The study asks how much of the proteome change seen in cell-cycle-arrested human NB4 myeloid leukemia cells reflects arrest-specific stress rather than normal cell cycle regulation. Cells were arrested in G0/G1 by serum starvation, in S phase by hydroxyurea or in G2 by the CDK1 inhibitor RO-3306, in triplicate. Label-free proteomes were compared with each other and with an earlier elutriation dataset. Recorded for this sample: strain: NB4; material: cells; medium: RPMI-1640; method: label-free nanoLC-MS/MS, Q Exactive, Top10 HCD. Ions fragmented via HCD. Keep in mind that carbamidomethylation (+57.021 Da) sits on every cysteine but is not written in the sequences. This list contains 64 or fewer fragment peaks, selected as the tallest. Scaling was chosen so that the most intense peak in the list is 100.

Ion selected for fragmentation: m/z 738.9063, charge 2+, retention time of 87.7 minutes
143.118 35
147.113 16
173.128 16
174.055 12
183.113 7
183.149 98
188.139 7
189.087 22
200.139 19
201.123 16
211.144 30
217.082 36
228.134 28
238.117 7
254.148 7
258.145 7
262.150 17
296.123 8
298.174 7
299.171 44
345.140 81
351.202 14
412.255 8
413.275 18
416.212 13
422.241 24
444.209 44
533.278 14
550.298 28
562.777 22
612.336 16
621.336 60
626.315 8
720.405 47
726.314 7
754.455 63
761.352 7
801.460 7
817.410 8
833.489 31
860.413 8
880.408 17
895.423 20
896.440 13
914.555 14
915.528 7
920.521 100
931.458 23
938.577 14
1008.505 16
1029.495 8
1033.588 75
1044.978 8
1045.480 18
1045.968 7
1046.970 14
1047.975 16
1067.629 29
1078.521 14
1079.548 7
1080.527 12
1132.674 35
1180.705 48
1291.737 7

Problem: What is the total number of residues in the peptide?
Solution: The peptide is 13 residues long.

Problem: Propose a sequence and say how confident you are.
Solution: SEQVLSLVAQFQK
ID confidence: 0.99
Also possible: none

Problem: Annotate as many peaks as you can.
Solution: 920.521 = y8; 345.140 = b3; 621.336 = y5; 720.405 = y6; 444.209 = b4; 299.171 = internal VAQ; 217.082 = b2; 1132.674 = y10; 833.489 = y7; 228.134 = internal QV; 550.298 = y4; 422.241 = y3; 189.087 = a2; 200.139 = internal QV-CO; 413.275 = internal VLSL; 173.128 = internal LS-CO; 147.113 = y1; 201.123 = internal LS; 416.212 = a4; 412.255 = internal LVAQ; 626.315 = b6-H2O; 183.113 = internal LS-H2O; 258.145 = y2-NH3

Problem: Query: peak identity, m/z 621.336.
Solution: The signal at m/z 621.336 is annotated y5: the last 5 residues (AQFQK), charge 1+.

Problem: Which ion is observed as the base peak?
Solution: The signal at m/z 920.521 is annotated y8: the last 8 residues (SLVAQFQK), charge 1+.

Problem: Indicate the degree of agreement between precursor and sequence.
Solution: The theoretical value, m/z 738.9065, yields a relative error of -0.2 ppm.